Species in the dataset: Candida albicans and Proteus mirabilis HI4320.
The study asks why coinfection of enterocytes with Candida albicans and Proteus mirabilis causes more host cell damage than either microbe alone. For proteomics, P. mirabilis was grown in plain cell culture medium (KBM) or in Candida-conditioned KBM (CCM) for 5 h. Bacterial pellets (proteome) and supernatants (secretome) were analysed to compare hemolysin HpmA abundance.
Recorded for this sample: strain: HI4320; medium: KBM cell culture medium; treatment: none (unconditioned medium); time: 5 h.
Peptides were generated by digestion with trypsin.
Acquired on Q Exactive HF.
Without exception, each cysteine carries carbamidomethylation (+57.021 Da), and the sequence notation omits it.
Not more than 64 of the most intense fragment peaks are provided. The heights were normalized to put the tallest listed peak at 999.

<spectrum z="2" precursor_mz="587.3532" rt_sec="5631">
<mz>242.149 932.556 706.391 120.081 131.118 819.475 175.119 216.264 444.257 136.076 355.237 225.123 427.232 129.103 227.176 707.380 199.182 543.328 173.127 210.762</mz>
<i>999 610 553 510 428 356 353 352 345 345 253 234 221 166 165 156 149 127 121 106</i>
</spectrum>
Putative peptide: IQLIYVPATR, probability 0.99
Formula: C55H92N14O14
Precursor mass error: +0.1 ppm
Explained intensity: 72%
Cleavages seen: 6 of 9
Taxon: Proteus mirabilis
Neutral mass: 1172.692 Da
Fragment matches:
y1: 175.119
y4: 444.257
y5: 543.328
y6: 706.391
y7: 819.475
y8: 932.556
b2: 242.149
b3: 355.237
y4-NH3: 427.232
b2-NH3: 225.123
internal LI-CO: 199.182
internal LI: 227.176
imm(Y): 136.076